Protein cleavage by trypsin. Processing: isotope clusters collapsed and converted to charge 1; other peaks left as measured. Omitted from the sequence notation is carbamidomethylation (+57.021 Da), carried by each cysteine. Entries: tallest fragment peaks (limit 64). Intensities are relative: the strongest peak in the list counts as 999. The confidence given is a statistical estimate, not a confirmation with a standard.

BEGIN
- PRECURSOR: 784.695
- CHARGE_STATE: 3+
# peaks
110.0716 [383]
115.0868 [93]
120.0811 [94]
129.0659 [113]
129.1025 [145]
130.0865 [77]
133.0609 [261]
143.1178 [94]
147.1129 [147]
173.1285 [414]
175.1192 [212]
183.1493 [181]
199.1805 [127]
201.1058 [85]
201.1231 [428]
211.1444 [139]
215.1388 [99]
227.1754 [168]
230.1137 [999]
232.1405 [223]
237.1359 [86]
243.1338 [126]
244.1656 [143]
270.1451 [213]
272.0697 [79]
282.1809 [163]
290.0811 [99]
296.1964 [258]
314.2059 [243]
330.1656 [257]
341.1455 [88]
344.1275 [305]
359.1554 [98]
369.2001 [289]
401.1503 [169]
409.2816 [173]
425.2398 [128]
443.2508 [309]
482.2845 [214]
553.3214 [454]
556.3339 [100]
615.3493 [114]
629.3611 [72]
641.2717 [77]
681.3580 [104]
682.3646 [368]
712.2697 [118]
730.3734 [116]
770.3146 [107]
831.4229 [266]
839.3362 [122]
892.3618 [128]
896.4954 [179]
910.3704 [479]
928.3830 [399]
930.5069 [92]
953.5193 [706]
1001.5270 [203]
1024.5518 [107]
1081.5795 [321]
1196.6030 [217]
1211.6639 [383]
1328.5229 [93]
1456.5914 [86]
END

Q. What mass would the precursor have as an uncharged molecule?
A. A neutral mass of 2351.063 Da follows from (m/z − 1.00728) × 3.

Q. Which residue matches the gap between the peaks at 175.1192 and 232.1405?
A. The match is glycine (G): gap 57.0213, residue mass 57.0215.

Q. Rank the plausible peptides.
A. ECLEHTSAPMDGAGLTEALHGR
Confidence: 99%
Other candidates: none found

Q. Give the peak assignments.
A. 175.1192: y1 | 232.1405: y2 | 369.2001: y3 | 482.2845: y4 | 553.3214: y5 | 682.3646: y6 | 896.4954: y8 | 953.5193: y9 | 1024.5518: y10 | 1081.5795: y11 | 1196.6030: y12 | 290.0811: b2 | 770.3146: b6 | 928.3830: b8 | 1328.5229: b12 | 1456.5914: b14 | 272.0697: b2-H2O | 839.3362: b7-H2O | 910.3704: b8-H2O | 344.1275: int PMD | 401.1503: int PMDG | 110.0716: H immonium